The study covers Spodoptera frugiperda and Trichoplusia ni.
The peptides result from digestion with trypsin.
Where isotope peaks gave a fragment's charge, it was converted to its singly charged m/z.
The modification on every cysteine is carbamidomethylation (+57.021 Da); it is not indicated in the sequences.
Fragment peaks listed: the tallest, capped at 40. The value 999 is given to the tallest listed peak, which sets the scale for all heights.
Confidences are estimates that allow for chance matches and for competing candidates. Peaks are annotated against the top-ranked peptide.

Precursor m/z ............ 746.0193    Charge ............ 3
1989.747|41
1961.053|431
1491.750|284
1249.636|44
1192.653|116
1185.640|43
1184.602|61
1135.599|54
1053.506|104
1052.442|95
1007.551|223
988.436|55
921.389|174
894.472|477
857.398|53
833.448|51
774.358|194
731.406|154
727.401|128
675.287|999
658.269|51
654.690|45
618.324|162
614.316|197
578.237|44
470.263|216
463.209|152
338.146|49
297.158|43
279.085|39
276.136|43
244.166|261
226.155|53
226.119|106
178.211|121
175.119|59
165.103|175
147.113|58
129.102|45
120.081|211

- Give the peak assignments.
  y1 +R 175.119, y3 +CQ 463.209, y4 +D 578.237, y5 +P 675.287, y5++ 338.146, y6 +V 774.358, y7 +M[Oxidation] 921.389, y8 +M 1052.442, b5 614.316, b6 +L 727.401, b10 1184.602, y5-NH3 658.269, y7-CH4SO 857.398, y8-CH4SO 988.436, internal-EVLQ 470.263

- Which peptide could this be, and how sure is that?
  KQEEVLQESLMM[Oxidation]VPDCQR
Estimated probability: 95%